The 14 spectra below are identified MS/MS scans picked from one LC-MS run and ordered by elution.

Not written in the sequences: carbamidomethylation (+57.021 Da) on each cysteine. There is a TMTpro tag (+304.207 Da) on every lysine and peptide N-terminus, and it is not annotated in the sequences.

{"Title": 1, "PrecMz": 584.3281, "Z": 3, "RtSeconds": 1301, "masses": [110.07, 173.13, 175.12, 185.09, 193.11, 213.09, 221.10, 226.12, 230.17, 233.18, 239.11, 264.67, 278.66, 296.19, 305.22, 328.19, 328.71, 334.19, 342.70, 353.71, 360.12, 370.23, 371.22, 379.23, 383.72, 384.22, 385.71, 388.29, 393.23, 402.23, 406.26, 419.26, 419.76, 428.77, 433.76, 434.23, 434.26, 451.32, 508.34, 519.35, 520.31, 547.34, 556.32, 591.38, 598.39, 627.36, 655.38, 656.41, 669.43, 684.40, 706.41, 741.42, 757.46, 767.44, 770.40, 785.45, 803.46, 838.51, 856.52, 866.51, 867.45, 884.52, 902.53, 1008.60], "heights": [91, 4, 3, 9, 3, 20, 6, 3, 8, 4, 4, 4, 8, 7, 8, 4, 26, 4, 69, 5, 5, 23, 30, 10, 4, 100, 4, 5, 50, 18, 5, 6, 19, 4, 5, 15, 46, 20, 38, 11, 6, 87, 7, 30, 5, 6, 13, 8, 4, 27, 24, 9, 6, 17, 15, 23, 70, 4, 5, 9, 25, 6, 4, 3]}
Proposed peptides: {"EIHTVPDM[+15.9949]GK": "very high, 99%"}
Molecular formula: C64[13C]14H129N15[15N]4O23S; Protein match: Serine/threonine-protein phosphatase 2A activator (PTPA, Q15257); Protein positions: 29-38; Order not shown by the fragments: none
Peak identities:
110.07 → imm. H
185.09 → PD-CO internal
213.09 → PD internal
221.10 → HT-H2O internal
239.11 → HT internal
296.19 → y_3-CH4SO^2+
305.22 → intact tag
328.19 → y_3^2+
342.70 → b_3^2+
353.71 → y_4-CH4SO^2+
360.12 → PDM[+15.9949] internal
384.22 → b_4-H2O^2+
385.71 → y_4^2+
393.23 → b_4^2+
402.23 → y_5-CH4SO^2+
406.26 → a_1
433.76 → b_5-H2O^2+
434.23 → y_5^2+
434.26 → b_1
451.32 → y_1
508.34 → y_2
519.35 → a_2
547.34 → b_2
591.38 → y_3-CH4SO
655.38 → y_3
656.41 → a_3
684.40 → b_3
706.41 → y_4-CH4SO
757.46 → a_4
767.44 → b_4-H2O
770.40 → y_4
785.45 → b_4
803.46 → y_5-CH4SO
856.52 → a_5
866.51 → b_5-H2O
867.45 → y_5
884.52 → b_5
902.53 → y_6-CH4SO

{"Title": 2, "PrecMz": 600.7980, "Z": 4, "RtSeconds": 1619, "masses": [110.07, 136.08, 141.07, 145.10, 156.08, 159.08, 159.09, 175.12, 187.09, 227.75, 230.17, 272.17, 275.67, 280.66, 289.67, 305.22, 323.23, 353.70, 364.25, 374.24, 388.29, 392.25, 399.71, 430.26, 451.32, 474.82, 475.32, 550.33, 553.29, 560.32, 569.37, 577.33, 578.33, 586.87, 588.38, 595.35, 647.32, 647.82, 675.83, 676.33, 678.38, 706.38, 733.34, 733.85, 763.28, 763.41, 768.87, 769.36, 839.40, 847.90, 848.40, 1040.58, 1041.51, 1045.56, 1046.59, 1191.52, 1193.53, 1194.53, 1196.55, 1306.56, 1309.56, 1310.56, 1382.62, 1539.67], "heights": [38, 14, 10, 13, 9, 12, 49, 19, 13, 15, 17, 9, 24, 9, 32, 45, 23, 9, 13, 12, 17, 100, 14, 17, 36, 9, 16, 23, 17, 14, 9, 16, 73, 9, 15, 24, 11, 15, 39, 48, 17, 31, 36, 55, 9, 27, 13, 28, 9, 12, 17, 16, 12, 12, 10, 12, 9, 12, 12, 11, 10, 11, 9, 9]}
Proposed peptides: {"SWQGTADGGMMDRDHK": "very high, 99%"}
Molecular formula: C88[13C]14H160N26[15N]4O32S2; Protein match: Scaffold attachment factor B1 (SAFB, Q15424); Protein positions: 832-847; Order not shown by the fragments: G9-M10, M11-D12, R13-D14
Peak identities:
110.07 → imm. H
141.07 → GT-H2O internal
159.08 → GT internal
159.09 → imm. W
305.22 → intact tag
364.25 → a_1
392.25 → b_1
430.26 → y_4^2+
451.32 → y_1
550.33 → a_2
553.29 → y_6^2+
560.32 → b_2-H2O
578.33 → b_2
588.38 → y_2
647.32 → y_8^2+
647.82 → y_8^2+ M+1
675.83 → y_9^2+
676.33 → y_9^2+ M+1
678.38 → a_3
706.38 → b_3
733.34 → y_10^2+
733.85 → y_10^2+ M+1
763.41 → b_4
768.87 → y_11^2+
847.90 → y_13^2+
848.40 → y_13^2+ M+1

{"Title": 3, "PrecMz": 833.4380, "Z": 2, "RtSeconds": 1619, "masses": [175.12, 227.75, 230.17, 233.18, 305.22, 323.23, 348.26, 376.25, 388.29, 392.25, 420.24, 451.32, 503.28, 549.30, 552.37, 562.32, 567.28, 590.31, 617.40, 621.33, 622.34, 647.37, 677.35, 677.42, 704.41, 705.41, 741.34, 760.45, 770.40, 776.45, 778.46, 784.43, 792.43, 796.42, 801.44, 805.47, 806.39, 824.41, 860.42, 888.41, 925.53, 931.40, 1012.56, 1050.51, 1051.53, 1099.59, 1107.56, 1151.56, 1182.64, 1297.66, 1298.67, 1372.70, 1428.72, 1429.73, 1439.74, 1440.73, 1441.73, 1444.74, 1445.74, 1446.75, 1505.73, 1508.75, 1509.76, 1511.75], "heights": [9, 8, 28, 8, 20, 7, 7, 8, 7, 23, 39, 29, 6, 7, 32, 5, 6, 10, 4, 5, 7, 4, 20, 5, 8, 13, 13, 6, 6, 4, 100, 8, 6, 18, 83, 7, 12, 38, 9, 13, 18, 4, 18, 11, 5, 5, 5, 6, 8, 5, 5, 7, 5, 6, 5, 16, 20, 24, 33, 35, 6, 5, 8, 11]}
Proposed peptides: {"DM[+15.9949]SSFPETK": "very high, 99%"}
Molecular formula: C60[13C]14H118N12[15N]4O24S; Protein match: 1-phosphatidylinositol 4,5-bisphosphate phosphodiesterase gamma-1 (PLCG1, P19174); Protein positions: 979-987; Order not shown by the fragments: P6-E7
Peak identities:
305.22 → intact tag
392.25 → a_1
420.24 → b_1
451.32 → y_1
503.28 → b_2-CH4SO
552.37 → y_2
567.28 → b_2
590.31 → b_3-CH4SO
677.35 → b_4-CH4SO
741.34 → b_4
760.45 → y_4-H2O
778.46 → y_4
801.44 → precursor-CH4SO^2+
824.41 → b_5-CH4SO
860.42 → a_5
888.41 → b_5
925.53 → y_5
1012.56 → y_6
1050.51 → b_7-CH4SO
1099.59 → y_7
1151.56 → b_8-CH4SO
1182.64 → y_8-CH4SO

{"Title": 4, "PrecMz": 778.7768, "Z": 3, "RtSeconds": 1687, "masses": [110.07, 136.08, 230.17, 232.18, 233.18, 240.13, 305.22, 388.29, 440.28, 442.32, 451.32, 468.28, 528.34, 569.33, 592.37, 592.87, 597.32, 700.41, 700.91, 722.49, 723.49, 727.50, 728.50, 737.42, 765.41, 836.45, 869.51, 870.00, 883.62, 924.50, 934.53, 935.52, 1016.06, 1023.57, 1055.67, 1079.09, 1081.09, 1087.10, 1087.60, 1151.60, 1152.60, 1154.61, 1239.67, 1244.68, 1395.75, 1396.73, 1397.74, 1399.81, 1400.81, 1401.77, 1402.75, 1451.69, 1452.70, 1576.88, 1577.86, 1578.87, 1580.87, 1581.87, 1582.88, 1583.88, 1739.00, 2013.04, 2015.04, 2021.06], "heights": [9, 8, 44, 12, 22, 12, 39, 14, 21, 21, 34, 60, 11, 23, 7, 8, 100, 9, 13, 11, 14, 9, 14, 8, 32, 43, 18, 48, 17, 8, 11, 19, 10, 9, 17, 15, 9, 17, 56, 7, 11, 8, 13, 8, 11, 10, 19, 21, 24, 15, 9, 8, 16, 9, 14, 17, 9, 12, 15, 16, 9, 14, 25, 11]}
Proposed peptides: {"YEPAAVSEQGDKK": "very high, 99%"}
Molecular formula: C85[13C]21H171N19[15N]6O32; Protein match: Sodium/potassium-transporting ATPase subunit alpha-1 (ATP1A1, P05023); Protein positions: 10-22; Order not shown by the fragments: P3-A4, S7-E8, G10-D11
Peak identities:
136.08 → imm. Y
240.13 → PAA internal
305.22 → intact tag
440.28 → a_1
442.32 → y_2^2+
451.32 → y_1
468.28 → b_1
528.34 → y_4^2+
569.33 → a_2
592.37 → y_5^2+
592.87 → y_5^2+ M+1
597.32 → b_2
700.41 → y_7^2+
700.91 → y_7^2+ M+1
737.42 → a_4
765.41 → b_4
836.45 → b_5
869.51 → y_11^2+
883.62 → y_2
935.52 → b_6
1055.67 → y_4
1151.60 → b_8
1399.81 → y_7
1400.81 → y_7 M+1
1451.69 → b_11

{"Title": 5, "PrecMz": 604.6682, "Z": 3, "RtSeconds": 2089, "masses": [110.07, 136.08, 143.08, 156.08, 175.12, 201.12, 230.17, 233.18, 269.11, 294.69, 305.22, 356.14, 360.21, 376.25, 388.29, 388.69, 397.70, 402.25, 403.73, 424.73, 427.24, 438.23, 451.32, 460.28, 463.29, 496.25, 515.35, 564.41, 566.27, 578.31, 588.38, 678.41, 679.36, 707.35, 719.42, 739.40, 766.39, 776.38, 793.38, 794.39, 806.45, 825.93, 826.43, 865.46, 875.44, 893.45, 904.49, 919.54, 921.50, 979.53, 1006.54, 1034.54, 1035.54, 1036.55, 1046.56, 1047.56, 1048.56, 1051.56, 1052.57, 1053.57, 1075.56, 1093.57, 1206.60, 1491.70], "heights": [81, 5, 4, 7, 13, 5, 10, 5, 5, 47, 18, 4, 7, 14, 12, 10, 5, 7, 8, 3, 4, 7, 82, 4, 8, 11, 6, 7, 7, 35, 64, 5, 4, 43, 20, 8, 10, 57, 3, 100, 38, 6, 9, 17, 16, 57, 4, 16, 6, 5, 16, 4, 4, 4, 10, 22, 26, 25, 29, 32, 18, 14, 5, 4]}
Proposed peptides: {"ASDESVLSMHK": "very high, 99%"}
Molecular formula: C65[13C]14H132N16[15N]4O25S; Protein match: Bifunctional epoxide hydrolase 2 (EPHX2, P34913); Protein positions: 411-421; Order not shown by the fragments: none
Peak identities:
110.07 → imm. H
201.12 → LS internal
269.11 → MH internal
294.69 → y_2^2+
305.22 → intact tag
356.14 → SMH internal
360.21 → y_3^2+
376.25 → b_1
403.73 → y_4^2+
451.32 → y_1
460.28 → y_5^2+
463.29 → b_2
578.31 → b_3
588.38 → y_2
679.36 → a_4
707.35 → b_4
719.42 → y_3
766.39 → a_5
776.38 → b_5-H2O
794.39 → b_5
806.45 → y_4
865.46 → a_6
875.44 → b_6-H2O
893.45 → b_6
919.54 → y_5
1006.54 → b_7
1075.56 → b_8-H2O
1093.57 → b_8
1206.60 → b_9-H2O

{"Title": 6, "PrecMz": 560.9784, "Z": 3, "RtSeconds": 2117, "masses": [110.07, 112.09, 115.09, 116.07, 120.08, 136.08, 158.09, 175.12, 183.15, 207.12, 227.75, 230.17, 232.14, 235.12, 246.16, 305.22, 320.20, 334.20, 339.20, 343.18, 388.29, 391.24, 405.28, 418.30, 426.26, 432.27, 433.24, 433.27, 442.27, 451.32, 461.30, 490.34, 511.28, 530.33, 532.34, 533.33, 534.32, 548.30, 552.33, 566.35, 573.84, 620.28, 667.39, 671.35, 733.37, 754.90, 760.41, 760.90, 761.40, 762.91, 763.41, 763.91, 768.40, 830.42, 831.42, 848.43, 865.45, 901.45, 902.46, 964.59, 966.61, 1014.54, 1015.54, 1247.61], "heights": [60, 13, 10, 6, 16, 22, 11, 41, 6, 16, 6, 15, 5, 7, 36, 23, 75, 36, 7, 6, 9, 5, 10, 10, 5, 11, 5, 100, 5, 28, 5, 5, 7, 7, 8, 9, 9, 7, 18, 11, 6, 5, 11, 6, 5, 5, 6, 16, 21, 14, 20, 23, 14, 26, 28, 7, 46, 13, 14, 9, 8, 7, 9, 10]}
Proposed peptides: {"QPHLAPLQMDAR": "very high, 99%"}
Molecular formula: C67[13C]7H122N20[15N]2O20S; Protein match: AT-rich interactive domain-containing protein 3B (ARID3B, Q8IVW6); Protein positions: 17-28; Order not shown by the fragments: Q8-D10
Peak identities:
110.07 → imm. H
112.09 → imm. R-NH3
158.09 → y_1-NH3
175.12 → y_1
246.16 → y_2
305.22 → intact tag
334.20 → b_3^2+
339.20 → PLQ internal
405.28 → a_1
426.26 → b_5^2+
433.27 → b_1
530.33 → b_2
620.28 → y_5
667.39 → b_3
733.37 → y_6
830.42 → y_7
831.42 → y_7 M+1
901.45 → y_8
902.46 → y_8 M+1
1014.54 → y_9

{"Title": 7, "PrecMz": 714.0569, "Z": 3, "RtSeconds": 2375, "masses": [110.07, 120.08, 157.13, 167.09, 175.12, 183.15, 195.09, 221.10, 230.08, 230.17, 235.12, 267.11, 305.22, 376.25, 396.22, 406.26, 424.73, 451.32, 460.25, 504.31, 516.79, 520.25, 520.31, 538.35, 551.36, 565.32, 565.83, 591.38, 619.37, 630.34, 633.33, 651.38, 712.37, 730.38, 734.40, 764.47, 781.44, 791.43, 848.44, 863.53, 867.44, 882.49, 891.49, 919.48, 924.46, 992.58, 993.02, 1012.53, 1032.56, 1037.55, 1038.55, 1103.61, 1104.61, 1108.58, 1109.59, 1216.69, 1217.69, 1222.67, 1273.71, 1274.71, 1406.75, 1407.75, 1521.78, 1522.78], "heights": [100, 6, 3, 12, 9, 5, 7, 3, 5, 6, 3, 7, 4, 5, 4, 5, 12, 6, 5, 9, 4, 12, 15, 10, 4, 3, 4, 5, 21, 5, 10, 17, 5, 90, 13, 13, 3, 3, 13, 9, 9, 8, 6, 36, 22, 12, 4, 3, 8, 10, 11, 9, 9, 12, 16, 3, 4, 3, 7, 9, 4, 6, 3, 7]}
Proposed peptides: {"AQFLVEHETQDSK": "very high, 99%"}
Molecular formula: C82[13C]14H152N20[15N]4O30; Protein match: Protein tyrosine phosphatase domain-containing protein 1 (PTPDC1, A2A3K4); Protein positions: 557-569; Order not shown by the fragments: Q10-D11
Peak identities:
110.07 → imm. H
120.08 → imm. F
305.22 → intact tag
376.25 → b_1
451.32 → y_1
504.31 → b_2
538.35 → y_2
565.32 → b_7^2+
565.83 → b_7^2+ M+1
651.38 → b_3
764.47 → b_4
781.44 → y_4
863.53 → b_5
882.49 → y_5
992.58 → b_6

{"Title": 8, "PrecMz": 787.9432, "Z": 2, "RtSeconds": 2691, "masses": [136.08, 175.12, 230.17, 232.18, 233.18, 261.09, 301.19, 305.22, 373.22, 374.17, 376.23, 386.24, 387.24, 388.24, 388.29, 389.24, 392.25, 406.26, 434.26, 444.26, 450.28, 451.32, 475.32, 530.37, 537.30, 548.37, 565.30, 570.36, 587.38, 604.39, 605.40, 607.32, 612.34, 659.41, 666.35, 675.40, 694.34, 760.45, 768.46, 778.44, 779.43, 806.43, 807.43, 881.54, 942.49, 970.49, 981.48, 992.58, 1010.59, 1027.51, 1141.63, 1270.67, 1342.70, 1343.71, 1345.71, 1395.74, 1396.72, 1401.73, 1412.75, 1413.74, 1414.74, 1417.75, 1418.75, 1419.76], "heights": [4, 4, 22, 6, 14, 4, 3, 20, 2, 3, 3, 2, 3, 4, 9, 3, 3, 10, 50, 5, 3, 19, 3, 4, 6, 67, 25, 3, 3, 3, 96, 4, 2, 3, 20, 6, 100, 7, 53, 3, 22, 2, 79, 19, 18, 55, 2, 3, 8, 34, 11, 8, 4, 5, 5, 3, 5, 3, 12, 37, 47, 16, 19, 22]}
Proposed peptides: {"EMELYGPK": "very high, 99%"}
Molecular formula: C59[13C]14H117N11[15N]4O20S; Protein match: Chromobox protein homolog 8 (CBX8, Q9HC52); Protein positions: 63-70; Order not shown by the fragments: none
Peak identities:
136.08 → imm. Y
261.09 → ME internal
305.22 → intact tag
374.17 → MEL internal
406.26 → a_1
434.26 → b_1
451.32 → y_1
530.37 → y_2-H2O
537.30 → a_2
548.37 → y_2
565.30 → b_2
587.38 → y_3-H2O
605.40 → y_3
666.35 → a_3
694.34 → b_3
768.46 → y_4
779.43 → precursor-NH3^2+
807.43 → b_4
881.54 → y_5
942.49 → a_5
970.49 → b_5
992.58 → y_6-H2O
1010.59 → y_6
1027.51 → b_6
1141.63 → y_7

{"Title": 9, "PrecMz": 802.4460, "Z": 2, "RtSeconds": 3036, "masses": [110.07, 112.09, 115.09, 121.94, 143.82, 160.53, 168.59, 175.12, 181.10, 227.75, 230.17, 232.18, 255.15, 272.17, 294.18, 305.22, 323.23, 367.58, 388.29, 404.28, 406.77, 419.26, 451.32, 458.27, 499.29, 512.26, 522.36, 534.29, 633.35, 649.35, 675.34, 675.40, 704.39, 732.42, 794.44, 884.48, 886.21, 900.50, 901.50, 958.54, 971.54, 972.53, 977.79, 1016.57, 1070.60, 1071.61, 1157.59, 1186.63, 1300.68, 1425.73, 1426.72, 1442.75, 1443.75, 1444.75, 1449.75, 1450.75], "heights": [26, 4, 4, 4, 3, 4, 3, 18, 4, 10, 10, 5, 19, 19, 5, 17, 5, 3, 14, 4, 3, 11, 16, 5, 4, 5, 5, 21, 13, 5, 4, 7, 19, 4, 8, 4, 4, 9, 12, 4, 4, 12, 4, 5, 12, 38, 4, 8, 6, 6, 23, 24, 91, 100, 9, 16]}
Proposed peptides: {"NDVAPTLMSVPR": "very high, 99%"}
Molecular formula: C63[13C]7H119N17[15N]2O21S; Protein match: Cadherin-1 (CDH1, P12830); Protein positions: 785-796; Order not shown by the fragments: P5-M8, S9-V10
Peak identities:
112.09 → imm. R-NH3
175.12 → y_1
255.15 → y_2-NH3
272.17 → y_2
305.22 → intact tag
419.26 → b_1
458.27 → y_4
534.29 → b_2
633.35 → b_3
704.39 → b_4
884.48 → b_6-H2O
900.50 → y_8
971.54 → y_9
1070.60 → y_10

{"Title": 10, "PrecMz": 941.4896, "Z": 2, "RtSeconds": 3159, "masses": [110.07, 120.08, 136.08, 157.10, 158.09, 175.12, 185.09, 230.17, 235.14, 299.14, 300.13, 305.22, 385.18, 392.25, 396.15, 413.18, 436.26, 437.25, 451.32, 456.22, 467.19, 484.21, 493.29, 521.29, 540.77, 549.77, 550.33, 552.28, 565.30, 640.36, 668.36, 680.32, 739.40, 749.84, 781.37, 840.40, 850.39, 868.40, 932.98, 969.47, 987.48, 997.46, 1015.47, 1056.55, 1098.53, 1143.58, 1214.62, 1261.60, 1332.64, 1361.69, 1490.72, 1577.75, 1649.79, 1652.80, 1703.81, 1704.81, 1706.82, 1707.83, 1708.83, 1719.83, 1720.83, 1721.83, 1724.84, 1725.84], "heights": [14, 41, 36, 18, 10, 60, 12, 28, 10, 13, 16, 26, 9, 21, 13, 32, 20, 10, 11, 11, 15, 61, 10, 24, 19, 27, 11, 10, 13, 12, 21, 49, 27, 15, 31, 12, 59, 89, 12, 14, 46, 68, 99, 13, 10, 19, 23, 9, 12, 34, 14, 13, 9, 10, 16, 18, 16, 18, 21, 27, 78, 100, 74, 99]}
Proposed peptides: {"SEFASGNTYALYVR": "very high, 99%"}
Molecular formula: C79[13C]7H129N19[15N]2O26; Protein match: Cullin-7 (CUL7, Q14999); Protein positions: 361-374; Order not shown by the fragments: G6-T8, Y12-V13
Peak identities:
120.08 → imm. F
136.08 → imm. Y
158.09 → y_1-NH3
175.12 → y_1
305.22 → intact tag
392.25 → b_1
437.25 → y_3
493.29 → a_2
521.29 → b_2
550.33 → y_4
640.36 → a_3
668.36 → b_3
739.40 → b_4
932.98 → precursor-NH3^2+
1056.55 → y_9
1098.53 → b_8
1143.58 → y_10
1214.62 → y_11
1261.60 → b_9
1332.64 → b_10
1361.69 → y_12
1490.72 → y_13

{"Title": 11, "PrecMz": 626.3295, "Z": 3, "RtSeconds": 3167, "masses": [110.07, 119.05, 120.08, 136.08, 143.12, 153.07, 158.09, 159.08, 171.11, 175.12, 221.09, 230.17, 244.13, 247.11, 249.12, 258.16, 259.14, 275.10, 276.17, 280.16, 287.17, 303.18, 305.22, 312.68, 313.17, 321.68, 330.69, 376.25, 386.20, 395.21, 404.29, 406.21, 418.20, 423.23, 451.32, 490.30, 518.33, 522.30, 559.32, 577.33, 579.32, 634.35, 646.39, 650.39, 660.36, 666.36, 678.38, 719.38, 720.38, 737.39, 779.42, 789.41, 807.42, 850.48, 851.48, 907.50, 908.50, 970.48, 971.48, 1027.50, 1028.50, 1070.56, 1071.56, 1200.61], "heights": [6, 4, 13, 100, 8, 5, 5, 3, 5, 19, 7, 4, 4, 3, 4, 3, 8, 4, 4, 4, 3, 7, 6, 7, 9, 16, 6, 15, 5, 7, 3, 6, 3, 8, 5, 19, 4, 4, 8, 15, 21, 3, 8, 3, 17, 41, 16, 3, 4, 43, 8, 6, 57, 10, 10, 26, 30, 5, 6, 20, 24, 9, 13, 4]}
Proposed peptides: {"ANSTEYGLASGVFTR": "very high, 99%"}
Molecular formula: C76[13C]7H130N20[15N]2O27; Protein match: Mitochondrial 10-formyltetrahydrofolate dehydrogenase (ALDH1L2, Q3SY69); Protein positions: 848-862; Order not shown by the fragments: none
Peak identities:
120.08 → imm. F
136.08 → imm. Y
143.12 → GL-CO internal
158.09 → y_1-NH3
159.08 → AS internal
171.11 → GL internal
175.12 → y_1
221.09 → YG internal
244.13 → SGV internal
249.12 → FT internal
258.16 → y_2-H2O
259.14 → y_2-NH3
276.17 → y_2
305.22 → intact tag
376.25 → b_1
406.21 → y_3-NH3
423.23 → y_3
490.30 → b_2
522.30 → y_4
559.32 → b_3-H2O
577.33 → b_3
579.32 → y_5
660.36 → b_4-H2O
666.36 → y_6
678.38 → b_4
719.38 → y_7-H2O
737.39 → y_7
779.42 → a_5
789.41 → b_5-H2O
807.42 → b_5
850.48 → y_8
851.48 → y_8 M+1
907.50 → y_9
908.50 → y_9 M+1
970.48 → b_6
971.48 → b_6 M+1
1027.50 → b_7
1028.50 → b_7 M+1
1070.56 → y_10

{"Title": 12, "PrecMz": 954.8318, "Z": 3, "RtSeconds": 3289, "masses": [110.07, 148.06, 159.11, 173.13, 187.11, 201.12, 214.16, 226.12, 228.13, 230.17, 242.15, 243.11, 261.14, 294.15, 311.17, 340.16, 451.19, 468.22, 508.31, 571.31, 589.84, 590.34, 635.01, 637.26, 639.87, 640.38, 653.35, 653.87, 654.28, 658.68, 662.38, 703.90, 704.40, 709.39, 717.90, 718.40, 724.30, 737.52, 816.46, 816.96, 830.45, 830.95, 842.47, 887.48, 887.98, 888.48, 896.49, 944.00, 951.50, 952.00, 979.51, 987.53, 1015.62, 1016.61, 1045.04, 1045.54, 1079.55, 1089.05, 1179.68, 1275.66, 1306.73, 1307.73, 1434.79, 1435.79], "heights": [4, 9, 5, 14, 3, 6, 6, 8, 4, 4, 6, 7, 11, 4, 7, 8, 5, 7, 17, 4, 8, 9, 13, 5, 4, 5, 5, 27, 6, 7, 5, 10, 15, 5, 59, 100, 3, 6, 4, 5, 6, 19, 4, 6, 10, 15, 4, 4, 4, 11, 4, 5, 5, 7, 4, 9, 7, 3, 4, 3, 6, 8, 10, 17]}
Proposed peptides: {"KYDYQQPQNQADSVQLSLE": "very high, 99%"}
Molecular formula: C113[13C]14H198N28[15N]4O42; Protein match: Small integral membrane protein 19 (SMIM19, Q96E16); Protein positions: 89-107; Order not shown by the fragments: Y2-D3, P7-Q8, A11-S17
Peak identities:
148.06 → y_1
261.14 → y_2
340.16 → PQN internal
468.22 → QPQN internal
508.31 → b_3^2+
571.31 → y_5-H2O
589.84 → b_4^2+
590.34 → b_4^2+ M+1
653.87 → b_5^2+
654.28 → PQNQAD internal
709.39 → b_6-NH3^2+
717.90 → b_6^2+
718.40 → b_6^2+ M+1
737.52 → b_1
830.45 → b_8^2+
887.48 → b_9^2+
887.98 → b_9^2+ M+1
888.48 → b_9^2+ M+2
951.50 → b_10^2+
1015.62 → b_3
1079.55 → b_13-NH3^2+
1306.73 → b_5
1307.73 → b_5 M+1
1434.79 → b_6
1435.79 → b_6 M+1

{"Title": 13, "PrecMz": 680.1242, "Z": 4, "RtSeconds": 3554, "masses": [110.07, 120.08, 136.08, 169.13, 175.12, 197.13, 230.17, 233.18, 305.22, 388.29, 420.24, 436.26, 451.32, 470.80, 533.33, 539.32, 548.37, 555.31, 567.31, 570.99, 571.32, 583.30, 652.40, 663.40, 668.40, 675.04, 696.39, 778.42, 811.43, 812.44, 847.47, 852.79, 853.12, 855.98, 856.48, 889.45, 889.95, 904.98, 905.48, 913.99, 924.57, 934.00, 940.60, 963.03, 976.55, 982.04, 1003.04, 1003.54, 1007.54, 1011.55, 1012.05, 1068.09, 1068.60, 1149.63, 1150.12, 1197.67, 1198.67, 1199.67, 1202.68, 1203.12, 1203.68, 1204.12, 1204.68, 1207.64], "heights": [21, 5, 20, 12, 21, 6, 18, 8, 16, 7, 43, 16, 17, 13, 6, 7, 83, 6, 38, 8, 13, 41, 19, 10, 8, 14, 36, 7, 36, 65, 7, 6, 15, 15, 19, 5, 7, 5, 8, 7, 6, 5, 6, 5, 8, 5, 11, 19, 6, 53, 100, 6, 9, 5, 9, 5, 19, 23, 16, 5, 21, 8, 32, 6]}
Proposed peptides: {"DYIPVDQEELRDYVKAR": "high, 90%"}
Molecular formula: C109[13C]14H195N27[15N]4O37; Protein match: Cytoplasmic dynein 1 heavy chain 1 (DYNC1H1, Q14204); Protein positions: 2880-2896; Order not shown by the fragments: V5-D6, Q7-D12, Y13-A16
Peak identities:
136.08 → imm. Y
175.12 → y_1
305.22 → intact tag
420.24 → b_1
470.80 → y_5^2+
555.31 → a_2
570.99 → y_11^3+
571.32 → y_11^3+ M+1
583.30 → b_2
668.40 → a_3
696.39 → b_3
847.47 → y_11-NH3^2+
855.98 → y_11^2+
856.48 → y_11^2+ M+1
889.45 → b_12^2+
889.95 → b_12^2+ M+1
904.98 → y_12-NH3^2+
905.48 → y_12-NH3^2+ M+1
940.60 → y_5
963.03 → y_13^2+
1003.04 → y_14-NH3^2+
1003.54 → y_14-NH3^2+ M+1
1007.54 → b_6
1011.55 → y_14^2+
1012.05 → y_14^2+ M+1
1068.09 → y_15^2+
1068.60 → y_15^2+ M+1
1149.63 → y_16^2+
1150.12 → y_16^2+ M+1

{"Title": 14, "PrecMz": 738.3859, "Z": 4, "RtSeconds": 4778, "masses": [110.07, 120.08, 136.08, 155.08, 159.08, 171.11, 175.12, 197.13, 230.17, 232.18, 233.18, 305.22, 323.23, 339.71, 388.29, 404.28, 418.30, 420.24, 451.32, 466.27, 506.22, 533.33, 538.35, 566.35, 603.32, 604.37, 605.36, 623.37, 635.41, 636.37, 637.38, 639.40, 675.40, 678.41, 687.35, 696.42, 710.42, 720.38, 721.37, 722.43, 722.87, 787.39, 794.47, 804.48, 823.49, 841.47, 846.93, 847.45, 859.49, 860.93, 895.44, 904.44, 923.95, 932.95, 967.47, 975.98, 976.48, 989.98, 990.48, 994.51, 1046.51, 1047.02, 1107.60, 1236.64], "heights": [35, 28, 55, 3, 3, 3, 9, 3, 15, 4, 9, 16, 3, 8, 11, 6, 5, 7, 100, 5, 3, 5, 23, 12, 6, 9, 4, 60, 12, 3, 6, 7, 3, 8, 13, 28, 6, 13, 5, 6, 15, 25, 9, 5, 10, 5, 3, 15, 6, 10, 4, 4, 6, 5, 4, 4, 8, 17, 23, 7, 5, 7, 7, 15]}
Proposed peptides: {"DIAAGDFIEHAEFSGNLYGTSK": "very high, 99%"}
Molecular formula: C120[13C]14H202N28[15N]4O42; Protein match: Guanylate kinase (GUK1, Q16774); Protein positions: 64-85; Order not shown by the fragments: G5-D6
Peak identities:
110.07 → imm. H
120.08 → imm. F
136.08 → imm. Y
159.08 → GT internal
305.22 → intact tag
339.71 → y_4-H2O^2+
420.24 → b_1
451.32 → y_1
533.33 → b_2
538.35 → y_2
604.37 → b_3
639.40 → y_3
675.40 → b_4
678.41 → y_4-H2O
687.35 → b_10^2+
696.42 → y_4
722.87 → b_11^2+
787.39 → b_12^2+
841.47 → y_5-H2O
847.45 → b_6
859.49 → y_5
860.93 → b_13^2+
895.44 → b_14-H2O^2+
904.44 → b_14^2+
923.95 → b_15-H2O^2+
932.95 → b_15^2+
989.98 → b_16^2+
990.48 → b_16^2+ M+1
994.51 → b_7
1046.51 → b_17^2+
1047.02 → b_17^2+ M+1
1107.60 → b_8
1236.64 → b_9

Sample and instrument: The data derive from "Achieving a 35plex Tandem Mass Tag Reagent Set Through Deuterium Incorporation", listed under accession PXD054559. The sample was taken from Homo sapiens. Sample conditions: material: cells. The peptides result from digestion with trypsin. Method used for fragmentation: HCD.